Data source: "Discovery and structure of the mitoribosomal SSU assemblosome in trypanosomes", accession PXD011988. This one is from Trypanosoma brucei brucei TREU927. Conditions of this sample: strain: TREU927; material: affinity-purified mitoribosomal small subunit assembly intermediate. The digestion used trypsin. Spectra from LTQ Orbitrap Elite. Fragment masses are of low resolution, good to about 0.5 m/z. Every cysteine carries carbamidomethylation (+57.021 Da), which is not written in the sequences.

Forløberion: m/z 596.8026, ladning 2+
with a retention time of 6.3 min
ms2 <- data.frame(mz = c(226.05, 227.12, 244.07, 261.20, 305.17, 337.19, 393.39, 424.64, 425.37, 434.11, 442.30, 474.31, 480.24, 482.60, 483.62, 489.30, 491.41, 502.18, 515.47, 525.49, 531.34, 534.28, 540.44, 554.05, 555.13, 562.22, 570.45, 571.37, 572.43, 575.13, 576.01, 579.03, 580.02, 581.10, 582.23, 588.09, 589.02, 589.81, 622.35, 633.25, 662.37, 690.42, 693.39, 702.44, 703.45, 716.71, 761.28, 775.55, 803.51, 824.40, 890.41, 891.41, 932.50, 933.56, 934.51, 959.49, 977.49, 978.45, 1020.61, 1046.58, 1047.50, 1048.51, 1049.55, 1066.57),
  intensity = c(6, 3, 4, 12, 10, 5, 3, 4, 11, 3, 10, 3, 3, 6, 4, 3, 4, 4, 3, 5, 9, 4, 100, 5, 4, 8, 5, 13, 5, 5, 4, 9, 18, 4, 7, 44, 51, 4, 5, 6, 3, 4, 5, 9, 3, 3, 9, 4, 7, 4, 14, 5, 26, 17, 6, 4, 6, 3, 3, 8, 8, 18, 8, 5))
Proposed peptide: RSVVEMTENK - firm
Modifications: none
Molecular formula: C48H85N15O18S
Explained intensity: 30%
Cleavages seen: 6 of 9
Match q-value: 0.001
Protein: Kinesin-like protein (Tb08.26A17.630, Q57XC6)
Precursor neutral mass: 1191.591 Da
Peak labels:
y2 261.20
b4-NH3 425.37
b4 442.30
y4-NH3 474.31
y4 491.41
b5 571.37
b5 iso1 572.43
precursor-H2O^2+ 588.09
y5 622.35
b6 702.44
b6 iso1 703.45
b7 803.51
b8 932.50
b8 iso1 933.56
b9 1046.58